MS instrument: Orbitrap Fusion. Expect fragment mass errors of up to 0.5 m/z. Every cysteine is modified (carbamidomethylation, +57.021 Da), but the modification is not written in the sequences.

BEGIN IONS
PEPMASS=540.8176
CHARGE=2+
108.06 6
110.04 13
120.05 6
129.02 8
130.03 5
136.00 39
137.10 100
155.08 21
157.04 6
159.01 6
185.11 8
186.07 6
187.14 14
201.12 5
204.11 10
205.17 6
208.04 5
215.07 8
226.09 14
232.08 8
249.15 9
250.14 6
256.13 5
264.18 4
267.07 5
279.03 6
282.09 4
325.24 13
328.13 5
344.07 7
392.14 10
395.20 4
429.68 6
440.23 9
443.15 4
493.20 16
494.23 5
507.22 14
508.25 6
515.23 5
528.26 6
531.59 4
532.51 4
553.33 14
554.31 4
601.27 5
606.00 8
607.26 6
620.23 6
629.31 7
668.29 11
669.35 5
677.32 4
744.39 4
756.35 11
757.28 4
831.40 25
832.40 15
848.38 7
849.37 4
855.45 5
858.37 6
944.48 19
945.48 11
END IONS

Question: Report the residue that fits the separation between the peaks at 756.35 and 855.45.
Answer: Gap 99.10: valine (V), residue mass 99.07.

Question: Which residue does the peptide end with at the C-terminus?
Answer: K = lysine.

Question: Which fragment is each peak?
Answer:
m/z 136.00: imm Y
m/z 137.10: y1-H2O
m/z 155.08: y1
m/z 208.04: y2-H2O
m/z 226.09: y2
m/z 232.08: b2-H2O
m/z 250.14: b2
m/z 325.24: y3
m/z 395.20: b3-H2O
m/z 440.23: y4
m/z 528.26: b4
m/z 553.33: y5
m/z 554.31: y5 isotope
m/z 668.29: y6
m/z 669.35: y6 isotope
m/z 756.35: b6
m/z 757.28: b6 isotope
m/z 831.40: y7
m/z 832.40: y7 isotope
m/z 855.45: b7
m/z 944.48: y8
m/z 945.48: y8 isotope

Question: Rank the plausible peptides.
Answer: K[+8.0142]LYDIDVAK[+8.0142]
Certainty: 99%
Other contenders: none in contention

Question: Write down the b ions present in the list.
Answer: b2, b4, b6 and b7.

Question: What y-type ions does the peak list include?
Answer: y1, y2, y3, y4, y5, y6, y7 and y8.